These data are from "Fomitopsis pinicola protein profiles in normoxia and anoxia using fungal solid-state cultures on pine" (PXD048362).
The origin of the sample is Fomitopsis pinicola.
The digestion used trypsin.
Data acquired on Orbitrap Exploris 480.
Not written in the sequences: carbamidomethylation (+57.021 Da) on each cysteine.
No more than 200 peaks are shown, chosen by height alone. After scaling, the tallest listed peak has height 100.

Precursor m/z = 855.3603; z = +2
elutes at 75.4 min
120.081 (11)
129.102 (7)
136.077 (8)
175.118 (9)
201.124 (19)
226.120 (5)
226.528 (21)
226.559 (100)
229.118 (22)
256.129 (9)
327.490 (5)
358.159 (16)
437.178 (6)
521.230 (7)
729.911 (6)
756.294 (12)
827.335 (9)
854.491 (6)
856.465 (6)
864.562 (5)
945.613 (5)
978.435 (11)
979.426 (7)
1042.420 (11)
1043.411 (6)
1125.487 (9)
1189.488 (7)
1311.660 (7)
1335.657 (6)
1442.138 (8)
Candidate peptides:
1. DLEYFSQAGFDM[+15.9949]DR [99%]
PTMs: oxidation on M12; Chemical formula: C74H104N18O27S; Mass error: +1.3 ppm; Share of listed intensity explained: 38%; Cleavages seen: 8 of 13; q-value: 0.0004; Measured neutral mass: 1708.706 Da
Explained peaks: 120.08 -> Imm-F | 136.08 -> Imm-Y | 175.12 -> y1 | 201.12 -> a2 | 229.12 -> b2 | 358.16 -> b3 | 437.18 -> y3 | 756.29 -> y6 | 827.34 -> y7 | 1042.42 -> y9 | 1125.49 -> y10-CH4SO | 1189.49 -> y10